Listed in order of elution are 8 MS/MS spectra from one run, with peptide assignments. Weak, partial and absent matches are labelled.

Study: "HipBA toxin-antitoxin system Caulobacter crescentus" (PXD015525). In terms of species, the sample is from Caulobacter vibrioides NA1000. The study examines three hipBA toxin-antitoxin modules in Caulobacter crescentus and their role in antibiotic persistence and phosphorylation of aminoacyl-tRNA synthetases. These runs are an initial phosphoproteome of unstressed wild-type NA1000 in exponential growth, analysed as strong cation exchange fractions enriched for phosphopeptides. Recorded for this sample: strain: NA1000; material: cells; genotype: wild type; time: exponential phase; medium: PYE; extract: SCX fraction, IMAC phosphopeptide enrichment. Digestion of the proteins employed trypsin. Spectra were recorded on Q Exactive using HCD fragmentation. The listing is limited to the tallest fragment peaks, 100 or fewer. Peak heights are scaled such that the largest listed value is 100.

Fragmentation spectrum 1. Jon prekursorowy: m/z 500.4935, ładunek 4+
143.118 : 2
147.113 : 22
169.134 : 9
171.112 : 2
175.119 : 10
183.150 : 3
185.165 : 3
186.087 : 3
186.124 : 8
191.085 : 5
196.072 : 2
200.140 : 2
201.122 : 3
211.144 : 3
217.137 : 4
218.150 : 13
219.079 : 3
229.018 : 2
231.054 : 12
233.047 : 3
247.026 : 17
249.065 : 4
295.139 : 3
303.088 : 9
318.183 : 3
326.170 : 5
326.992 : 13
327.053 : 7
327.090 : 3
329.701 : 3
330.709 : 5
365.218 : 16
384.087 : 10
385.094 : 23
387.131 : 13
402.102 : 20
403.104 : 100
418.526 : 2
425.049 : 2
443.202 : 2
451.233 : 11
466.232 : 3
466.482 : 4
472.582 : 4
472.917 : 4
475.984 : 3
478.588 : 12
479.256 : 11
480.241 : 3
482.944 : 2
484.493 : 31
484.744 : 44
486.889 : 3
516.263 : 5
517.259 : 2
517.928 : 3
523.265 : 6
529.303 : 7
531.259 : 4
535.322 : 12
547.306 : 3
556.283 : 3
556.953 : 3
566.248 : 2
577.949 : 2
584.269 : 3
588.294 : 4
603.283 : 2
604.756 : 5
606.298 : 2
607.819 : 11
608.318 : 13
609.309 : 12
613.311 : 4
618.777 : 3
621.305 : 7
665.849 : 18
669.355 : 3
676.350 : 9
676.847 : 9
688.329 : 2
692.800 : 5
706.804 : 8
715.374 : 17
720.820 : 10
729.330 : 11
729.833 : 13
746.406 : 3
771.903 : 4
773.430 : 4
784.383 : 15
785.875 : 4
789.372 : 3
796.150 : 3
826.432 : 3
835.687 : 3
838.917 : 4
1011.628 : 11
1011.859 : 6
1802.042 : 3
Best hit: M[Oxidation]ANVSEHFRDGGFGLFAK [very high, 99%]
PTMs: oxidation on M1
Explained intensity: 29%
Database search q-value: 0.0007
Protein's organism: Caulobacter vibrioides
Fragment ions: parent-CH4SO++++ iso1 484.744 | parent-CH4SO++++ 484.493 | y1 147.113 | y3 365.218 | y14++ 784.383 | y11++ iso1 608.318 | y2 218.150 | y5 535.322 | y12+++ 451.233 | y11++ 607.819 | y12++ iso1 676.847 | y12++ 676.350 | y14+++ 523.265 | a2 191.085 | b6-CH4SO 584.269 | y15+++ 556.283 | y2-NH3 201.122 | b2 219.079 | y2-H2O 200.140

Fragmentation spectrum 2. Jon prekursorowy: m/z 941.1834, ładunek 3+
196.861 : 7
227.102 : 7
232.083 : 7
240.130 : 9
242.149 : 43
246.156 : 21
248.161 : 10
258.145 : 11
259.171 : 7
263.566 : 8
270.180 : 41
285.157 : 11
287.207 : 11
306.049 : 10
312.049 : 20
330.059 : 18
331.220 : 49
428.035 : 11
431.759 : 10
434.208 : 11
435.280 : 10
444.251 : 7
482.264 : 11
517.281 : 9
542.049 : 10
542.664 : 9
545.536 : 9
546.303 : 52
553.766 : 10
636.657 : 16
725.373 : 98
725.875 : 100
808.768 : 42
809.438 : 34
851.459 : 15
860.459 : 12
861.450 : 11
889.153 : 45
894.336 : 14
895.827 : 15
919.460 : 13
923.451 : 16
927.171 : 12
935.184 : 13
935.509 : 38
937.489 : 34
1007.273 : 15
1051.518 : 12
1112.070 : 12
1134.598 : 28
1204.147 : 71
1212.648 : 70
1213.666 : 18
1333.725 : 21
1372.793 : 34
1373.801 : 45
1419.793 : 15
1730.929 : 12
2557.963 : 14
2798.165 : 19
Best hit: GVLQPILVRPSPDTAGEYQIVAGERR [high, 90%]
PTMs: none
Explained intensity: 52%
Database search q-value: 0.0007
Protein's organism: Caulobacter vibrioides
Fragment ions: y13++ iso1 725.875 | y13++ 725.373 | y22-NH3++ 1204.147 | y22++ 1212.648 | y9++ 546.303 | y2 331.220 | b13 iso1 1373.801 | y24+++ 889.153 | b3 270.180 | parent-NH3+++ 935.509 | b13 1372.793 | y17++ 923.451 | y23+++ 851.459 | parent-H2O+++ 935.184 | b17 1730.929 | y4 517.281

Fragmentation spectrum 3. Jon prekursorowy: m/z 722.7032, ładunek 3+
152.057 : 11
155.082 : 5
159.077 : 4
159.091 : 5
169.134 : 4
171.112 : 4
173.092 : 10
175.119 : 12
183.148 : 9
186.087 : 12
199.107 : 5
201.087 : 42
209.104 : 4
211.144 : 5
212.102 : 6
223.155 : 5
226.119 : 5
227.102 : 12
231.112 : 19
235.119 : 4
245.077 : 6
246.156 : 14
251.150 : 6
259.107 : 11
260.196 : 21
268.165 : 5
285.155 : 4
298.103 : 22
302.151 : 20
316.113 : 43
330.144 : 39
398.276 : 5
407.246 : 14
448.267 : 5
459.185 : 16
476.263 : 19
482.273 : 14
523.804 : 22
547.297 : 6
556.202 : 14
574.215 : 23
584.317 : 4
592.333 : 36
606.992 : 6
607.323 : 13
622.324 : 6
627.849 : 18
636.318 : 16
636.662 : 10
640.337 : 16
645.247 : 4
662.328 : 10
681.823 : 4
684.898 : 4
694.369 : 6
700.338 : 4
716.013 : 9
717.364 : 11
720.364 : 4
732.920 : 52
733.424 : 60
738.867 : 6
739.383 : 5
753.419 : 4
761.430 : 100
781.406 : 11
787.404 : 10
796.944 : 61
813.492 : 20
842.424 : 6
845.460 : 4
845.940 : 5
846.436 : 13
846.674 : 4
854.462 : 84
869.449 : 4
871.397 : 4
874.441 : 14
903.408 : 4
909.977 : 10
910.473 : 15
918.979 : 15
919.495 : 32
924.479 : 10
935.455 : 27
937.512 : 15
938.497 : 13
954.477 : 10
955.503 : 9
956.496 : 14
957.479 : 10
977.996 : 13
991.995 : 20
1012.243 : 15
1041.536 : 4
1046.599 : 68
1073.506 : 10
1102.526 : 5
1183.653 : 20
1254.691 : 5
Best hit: [Gln->pyro-Glu]-QFAEDAGPLAHPVRPSSYLK [very high, 99%]
PTMs: cyclisation to pyroglutamate on the N-terminus
Explained intensity: 60%
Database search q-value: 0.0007
Protein's organism: Caulobacter vibrioides
Fragment ions: y14++ 761.430 | y16++ 854.462 | y9 1046.599 | y15++ 796.944 | y13++ iso1 733.424 | y13++ 732.920 | internal-AED 316.113 | internal-AE 201.087 | b3 330.144 | y10++ 592.333 | b5 574.215 | internal-AED-H2O 298.103 | y9++ 523.804 | y2 260.196 | a3 302.151 | y10 1183.653 | a2 231.112 | y11++ 627.849 | b4 459.185 | y17++ 918.979 | y17-NH3++ 910.473 | b5-H2O 556.202 | b2 259.107 | internal-AE-CO 173.092 | y17-H2O++ 909.977 | internal-PL-CO 183.148 | y6 694.369 | internal-ED 245.077 | y11 1254.691 | y16-NH3++ 845.940 | internal-GP 155.082 | internal-PL 211.144 | internal-AGP 226.119 | internal-GPL 268.165 | y16-H2O++ 845.460 | internal-HP 235.119 | b6 645.247 | internal-AH 209.104

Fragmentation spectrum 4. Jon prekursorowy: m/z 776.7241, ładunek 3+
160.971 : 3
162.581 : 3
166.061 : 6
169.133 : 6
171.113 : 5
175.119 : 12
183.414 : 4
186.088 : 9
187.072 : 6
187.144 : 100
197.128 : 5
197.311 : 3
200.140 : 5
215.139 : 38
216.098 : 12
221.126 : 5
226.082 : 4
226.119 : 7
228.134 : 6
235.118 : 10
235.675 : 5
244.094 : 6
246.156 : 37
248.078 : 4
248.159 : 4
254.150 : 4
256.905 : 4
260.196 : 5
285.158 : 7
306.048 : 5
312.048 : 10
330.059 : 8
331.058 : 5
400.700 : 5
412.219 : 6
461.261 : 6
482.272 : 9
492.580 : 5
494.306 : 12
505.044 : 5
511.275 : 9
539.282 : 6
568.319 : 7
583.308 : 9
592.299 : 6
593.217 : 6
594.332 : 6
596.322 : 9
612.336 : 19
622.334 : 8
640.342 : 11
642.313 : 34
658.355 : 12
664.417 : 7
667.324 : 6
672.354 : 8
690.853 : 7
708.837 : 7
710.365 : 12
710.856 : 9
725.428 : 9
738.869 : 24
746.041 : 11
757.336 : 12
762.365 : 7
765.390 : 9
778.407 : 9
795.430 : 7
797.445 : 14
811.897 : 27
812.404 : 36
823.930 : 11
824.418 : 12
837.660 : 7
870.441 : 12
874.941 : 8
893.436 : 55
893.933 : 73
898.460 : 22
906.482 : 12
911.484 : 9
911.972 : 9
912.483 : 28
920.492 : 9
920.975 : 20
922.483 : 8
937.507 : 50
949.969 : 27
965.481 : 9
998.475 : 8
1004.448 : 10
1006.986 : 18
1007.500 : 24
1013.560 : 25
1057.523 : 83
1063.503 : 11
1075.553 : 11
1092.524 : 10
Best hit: TLTNLYNQRPAWLDMAHQR [very high, 99%]
PTMs: none
Explained intensity: 42%
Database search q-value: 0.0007
Protein's organism: Caulobacter vibrioides
Fragment ions: a2 187.144 | y17++ 1057.523 | y14++ iso1 893.933 | y14++ 893.436 | b2 215.139 | y13++ iso1 812.404 | y5 642.313 | y13++ 811.897 | y15++ 949.969 | y16++ 1006.986 | y7 870.441 | y6 757.336 | y1 175.119 | y4 511.275 | y16-NH3++ 998.475 | y11++ 690.853 | b4-H2O 412.219 | b2-H2O 197.128

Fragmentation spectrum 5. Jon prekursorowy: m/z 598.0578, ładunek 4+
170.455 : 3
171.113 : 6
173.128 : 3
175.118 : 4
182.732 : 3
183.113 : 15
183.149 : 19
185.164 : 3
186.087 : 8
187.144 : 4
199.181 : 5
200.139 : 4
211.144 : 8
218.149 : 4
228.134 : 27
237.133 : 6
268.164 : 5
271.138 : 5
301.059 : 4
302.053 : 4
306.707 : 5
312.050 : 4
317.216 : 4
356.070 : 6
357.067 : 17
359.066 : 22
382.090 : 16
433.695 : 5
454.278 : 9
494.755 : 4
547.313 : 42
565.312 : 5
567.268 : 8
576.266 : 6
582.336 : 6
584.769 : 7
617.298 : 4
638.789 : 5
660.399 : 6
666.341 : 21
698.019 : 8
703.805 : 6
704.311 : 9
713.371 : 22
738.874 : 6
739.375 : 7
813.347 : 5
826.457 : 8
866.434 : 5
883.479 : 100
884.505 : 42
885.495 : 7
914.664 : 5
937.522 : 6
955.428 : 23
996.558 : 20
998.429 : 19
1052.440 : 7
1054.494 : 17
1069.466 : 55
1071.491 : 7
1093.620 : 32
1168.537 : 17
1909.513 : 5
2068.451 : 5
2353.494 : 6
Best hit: GAVASFRGDSYANPLGLMQHVAK [high, 90%]
PTMs: none
Explained intensity: 36%
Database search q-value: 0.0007
Protein's organism: Caulobacter vibrioides
Fragment ions: y8 883.479 | y10++ 547.313 | y10 1093.620 | b3 228.134 | y6 713.371 | y9 996.558 | y4 454.278 | y7 826.457 | y5 582.336 | y5-NH3 565.312 | internal-PLG 268.164 | y3 317.216 | y2 218.149 | a3 200.139

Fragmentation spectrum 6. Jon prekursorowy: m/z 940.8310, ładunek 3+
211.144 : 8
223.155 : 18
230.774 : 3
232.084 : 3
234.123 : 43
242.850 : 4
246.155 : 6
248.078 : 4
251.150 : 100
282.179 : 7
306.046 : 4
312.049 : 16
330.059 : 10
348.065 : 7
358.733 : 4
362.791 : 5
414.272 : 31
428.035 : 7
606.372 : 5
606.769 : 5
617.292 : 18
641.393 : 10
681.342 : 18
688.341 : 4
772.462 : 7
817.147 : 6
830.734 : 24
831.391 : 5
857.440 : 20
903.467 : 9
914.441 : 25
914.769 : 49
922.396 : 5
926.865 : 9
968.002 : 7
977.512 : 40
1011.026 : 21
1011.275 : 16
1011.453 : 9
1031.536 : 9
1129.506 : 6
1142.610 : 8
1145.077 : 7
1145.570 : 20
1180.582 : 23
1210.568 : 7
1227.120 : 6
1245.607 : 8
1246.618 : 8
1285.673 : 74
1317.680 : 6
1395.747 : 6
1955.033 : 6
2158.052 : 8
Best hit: LHPIAGYDPSLANPLRSDFDLNPGLK [low, 60%]
Fragment ions: b2 251.150 | y24++ 1285.673 | y18++ 977.512 | y4 414.272 | y22++ 1180.582 | y24+++ 857.440 | a2 223.155 | internal-PIAGYD 617.292 | y6 641.393 | y21++ 1145.077 | internal-PIA 282.179

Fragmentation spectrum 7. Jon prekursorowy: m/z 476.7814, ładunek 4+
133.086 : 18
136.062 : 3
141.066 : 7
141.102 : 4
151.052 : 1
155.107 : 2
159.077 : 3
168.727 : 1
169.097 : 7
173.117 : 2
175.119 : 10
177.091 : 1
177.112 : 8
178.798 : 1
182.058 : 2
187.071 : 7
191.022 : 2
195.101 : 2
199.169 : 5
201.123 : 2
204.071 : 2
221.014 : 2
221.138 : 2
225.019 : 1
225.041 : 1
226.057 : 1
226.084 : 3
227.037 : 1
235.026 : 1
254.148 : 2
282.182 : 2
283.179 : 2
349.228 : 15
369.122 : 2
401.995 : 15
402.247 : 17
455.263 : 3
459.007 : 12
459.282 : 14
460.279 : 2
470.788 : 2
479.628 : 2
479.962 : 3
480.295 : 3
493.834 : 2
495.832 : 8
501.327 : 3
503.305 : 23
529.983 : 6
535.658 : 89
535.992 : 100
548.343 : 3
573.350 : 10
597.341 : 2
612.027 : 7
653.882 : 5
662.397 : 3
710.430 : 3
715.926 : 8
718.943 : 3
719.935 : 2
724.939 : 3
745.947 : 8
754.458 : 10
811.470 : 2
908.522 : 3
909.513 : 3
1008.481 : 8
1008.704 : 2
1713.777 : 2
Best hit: ADLPALLDRLEPVVARR [very high, 99%]
PTMs: none
Explained intensity: 66%
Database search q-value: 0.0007
Protein's organism: Caulobacter vibrioides
Fragment ions: y14+++ iso1 535.992 | y14+++ 535.658 | y13+++ 503.305 | y14++++ iso1 402.247 | y6++ 349.228 | y14++++ 401.995 | y15+++ 573.350 | y1 175.119 | y13++ 754.458 | y13-NH3++ 745.947 | b2 187.071 | y11-NH3++ 653.882 | y12+++ iso2 480.295 | y16-NH3++ 908.522 | y12++ 718.943 | y9++ 548.343 | y12+++ iso1 479.962 | y12-NH3++ 710.430 | a2 159.077 | y11++ 662.397 | y4 501.327 | y12+++ 479.628 | internal-LPA 282.182 | y10-NH3++ 597.341

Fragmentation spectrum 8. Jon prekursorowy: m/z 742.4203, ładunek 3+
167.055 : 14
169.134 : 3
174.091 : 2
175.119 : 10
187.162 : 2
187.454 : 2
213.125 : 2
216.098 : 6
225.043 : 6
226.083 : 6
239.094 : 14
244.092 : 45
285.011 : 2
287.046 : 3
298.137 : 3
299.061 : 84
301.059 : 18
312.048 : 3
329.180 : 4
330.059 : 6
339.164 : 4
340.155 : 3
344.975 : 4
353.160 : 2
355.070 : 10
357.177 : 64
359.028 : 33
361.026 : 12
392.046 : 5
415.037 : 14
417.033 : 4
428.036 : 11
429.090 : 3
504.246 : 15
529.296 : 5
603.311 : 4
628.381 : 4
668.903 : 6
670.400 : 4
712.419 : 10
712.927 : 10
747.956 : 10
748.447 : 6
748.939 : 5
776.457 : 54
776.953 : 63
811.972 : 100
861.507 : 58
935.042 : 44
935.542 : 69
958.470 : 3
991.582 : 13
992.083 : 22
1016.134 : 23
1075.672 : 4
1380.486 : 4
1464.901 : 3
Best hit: NELFVAGASPFPVLRPILER [high, 90%]
PTMs: none
Explained intensity: 64%
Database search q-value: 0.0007
Protein's organism: Caulobacter vibrioides
Fragment ions: y15++ 811.972 | y17++ iso1 935.542 | b3 357.177 | y14++ iso1 776.953 | y16++ 861.507 | y14++ 776.457 | b2 244.092 | y17++ 935.042 | y18++ iso1 992.083 | b4 504.246 | y18++ 991.582 | y12++ 712.419 | y1 175.119 | a2 216.098 | y11++ 668.903 | b2-H2O 226.083 | b3-H2O 339.164 | y9-NH3 1075.672 | a3 329.180 | b5 603.311